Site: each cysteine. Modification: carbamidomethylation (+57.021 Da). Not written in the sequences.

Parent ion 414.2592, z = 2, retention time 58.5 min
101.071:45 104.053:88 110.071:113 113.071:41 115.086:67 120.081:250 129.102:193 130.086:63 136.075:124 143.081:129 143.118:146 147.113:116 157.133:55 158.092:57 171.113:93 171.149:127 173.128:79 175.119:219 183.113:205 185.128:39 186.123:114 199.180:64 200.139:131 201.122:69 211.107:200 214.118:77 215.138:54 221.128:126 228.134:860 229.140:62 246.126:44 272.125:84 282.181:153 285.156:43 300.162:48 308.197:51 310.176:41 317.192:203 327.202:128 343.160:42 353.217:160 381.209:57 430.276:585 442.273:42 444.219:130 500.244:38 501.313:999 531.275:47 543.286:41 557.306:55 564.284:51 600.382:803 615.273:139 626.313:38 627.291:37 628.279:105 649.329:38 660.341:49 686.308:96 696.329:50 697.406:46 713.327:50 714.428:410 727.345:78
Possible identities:
#1 LNVALAAR (confidence 0.99)
Molecular formula: C36H66N12O10 | Explained intensity: 61% | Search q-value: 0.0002 | Neutral mass: 826.504 Da
Ion assignments: 501.313 is y5+, 228.134 is b2+, 600.382 is y6+, 430.276 is y4+, 714.428 is y7+, 175.119 is y1+, 317.192 is y3+, 211.107 is b2-NH3+, 143.118 is VA-CO internal, 200.139 is a2+, 143.081 is AA internal, 327.202 is b3+, 186.123 is NV-CO internal, 171.113 is VA internal, 214.118 is NV internal, 115.086 is AA-CO internal, 381.209 is b4-NH3+, 158.092 is y1-NH3+, 157.133 is AL-CO internal, 285.156 is NVA internal, 310.176 is b3-NH3+, 185.128 is AL internal

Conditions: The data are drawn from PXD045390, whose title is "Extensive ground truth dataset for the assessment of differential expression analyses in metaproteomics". A ground-truth metaproteomics dataset built to benchmark statistical methods for differential protein abundance. Six microbes were grown in biological quadruplicate under one or two conditions (temperature, light, medium, or closely related strains) and their peptides were mixed at defined ratios into three background matrices (mouse feces, sterile corn root, gnotobiotic mouse feces), giving 13 mixes of different complexity in quadruplicate; pure cultures were also measured. Proteolysis was carried out with trypsin. Acquisition details: instrument Orbitrap Exploris 480, fragmentation HCD.